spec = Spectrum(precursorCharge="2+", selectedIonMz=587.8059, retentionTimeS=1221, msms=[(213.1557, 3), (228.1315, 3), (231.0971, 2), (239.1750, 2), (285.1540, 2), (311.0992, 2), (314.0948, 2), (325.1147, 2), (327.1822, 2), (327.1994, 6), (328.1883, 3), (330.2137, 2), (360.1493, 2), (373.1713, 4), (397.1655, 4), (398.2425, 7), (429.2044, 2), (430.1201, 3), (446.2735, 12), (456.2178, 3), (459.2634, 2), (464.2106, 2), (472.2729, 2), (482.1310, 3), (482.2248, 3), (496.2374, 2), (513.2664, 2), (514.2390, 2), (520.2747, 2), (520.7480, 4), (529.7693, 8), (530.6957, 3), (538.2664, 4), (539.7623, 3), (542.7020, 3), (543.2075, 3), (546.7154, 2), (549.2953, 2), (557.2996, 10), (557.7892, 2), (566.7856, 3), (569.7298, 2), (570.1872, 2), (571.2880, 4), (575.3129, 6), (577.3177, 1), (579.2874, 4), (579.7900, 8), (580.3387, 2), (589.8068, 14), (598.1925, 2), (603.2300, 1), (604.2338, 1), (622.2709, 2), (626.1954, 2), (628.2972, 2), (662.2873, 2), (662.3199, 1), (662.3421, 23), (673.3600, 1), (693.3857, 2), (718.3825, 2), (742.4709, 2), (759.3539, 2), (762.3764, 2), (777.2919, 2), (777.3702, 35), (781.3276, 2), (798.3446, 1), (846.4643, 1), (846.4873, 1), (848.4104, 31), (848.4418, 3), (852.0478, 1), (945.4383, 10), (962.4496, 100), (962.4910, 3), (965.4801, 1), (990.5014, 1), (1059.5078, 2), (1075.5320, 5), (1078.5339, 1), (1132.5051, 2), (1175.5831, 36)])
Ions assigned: 446.2735 y4, 575.3129 y5 +E, 662.3421 y6 +S, 777.3702 y7 +D, 848.4104 y8 +A, 962.4496 y9 +N, 1075.5320 y10 +L, 538.2664 y10^2+, 213.1557 b2 +VL, 327.1994 b3 +N, 398.2425 b4 +A, 513.2664 b5 +D, 557.2996 y5-18, 759.3539 y7-18, 945.4383 y9-17, 529.7693 y10-17^2+, 496.2374 b5-17, 579.2874 precursor-17^2+, 228.1315 int. LN
Possible identities:
  VLNADSESIAR: 99%
PTMs: none
Molecular formula: C48H83N15O19
Bond coverage: 7 of 10
Protein match: Lysophospholipase L2 (CCNA_02336, A0A0H3CAE8)
Protein's organism: Caulobacter vibrioides
Stretches of unproven order: S8-R11

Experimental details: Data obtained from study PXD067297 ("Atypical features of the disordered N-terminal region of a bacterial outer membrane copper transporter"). The sample material stems from Caulobacter vibrioides NA1000. Protease: trypsin. Mass spectrometer: timsTOF Pro.